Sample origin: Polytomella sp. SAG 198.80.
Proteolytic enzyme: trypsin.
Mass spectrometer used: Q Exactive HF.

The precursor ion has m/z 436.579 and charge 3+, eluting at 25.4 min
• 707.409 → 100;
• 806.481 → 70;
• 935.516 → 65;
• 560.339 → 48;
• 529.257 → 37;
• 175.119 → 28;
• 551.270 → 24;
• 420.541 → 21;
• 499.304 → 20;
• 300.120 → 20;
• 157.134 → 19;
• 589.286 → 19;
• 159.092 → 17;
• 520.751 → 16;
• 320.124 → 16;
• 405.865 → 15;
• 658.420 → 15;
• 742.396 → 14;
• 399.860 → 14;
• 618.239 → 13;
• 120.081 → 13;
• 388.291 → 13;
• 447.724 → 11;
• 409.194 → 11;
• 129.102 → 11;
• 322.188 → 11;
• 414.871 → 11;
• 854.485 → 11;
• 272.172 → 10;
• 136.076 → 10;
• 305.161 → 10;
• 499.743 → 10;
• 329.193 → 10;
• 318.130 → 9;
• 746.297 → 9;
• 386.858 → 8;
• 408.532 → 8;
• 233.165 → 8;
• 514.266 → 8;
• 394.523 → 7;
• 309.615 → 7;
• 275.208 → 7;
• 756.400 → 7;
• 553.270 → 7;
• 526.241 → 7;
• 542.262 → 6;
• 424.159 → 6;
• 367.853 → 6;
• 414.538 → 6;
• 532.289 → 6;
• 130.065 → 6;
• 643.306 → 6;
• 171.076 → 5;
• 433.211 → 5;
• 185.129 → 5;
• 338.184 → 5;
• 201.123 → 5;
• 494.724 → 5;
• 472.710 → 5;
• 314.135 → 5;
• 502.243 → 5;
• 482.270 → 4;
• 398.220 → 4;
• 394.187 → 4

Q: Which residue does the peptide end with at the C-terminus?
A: K, that is, lysine.

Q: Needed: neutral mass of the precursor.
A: 1306.715 Da [(m/z − 1.00728) × 3].

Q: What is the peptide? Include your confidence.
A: ALSTEVFGDLKK - 0.99

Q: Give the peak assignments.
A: 120.081 immonium F; 129.102 y1-H2O; 157.134 a2; 185.129 b2; 275.208 y2; 300.120 int STE-H2O; 318.130 int STE; 320.124 int FGD; 388.291 y3; 433.211 int EVFG; 502.243 b5; 560.339 y5; 707.409 y6; 806.481 y7; 935.516 y8

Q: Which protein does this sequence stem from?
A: methylmalonate-semialdehyde dehydrogenase (CoA acylating) (PPAR00522_LOCUS416, A0A7S0UIT6, Polytomella parva), residues 27 to 38.

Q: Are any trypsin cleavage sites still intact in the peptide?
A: 1 (after K11).

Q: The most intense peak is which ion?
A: m/z 707.409: y6, the last 6 residues (FGDLKK), charge 1+.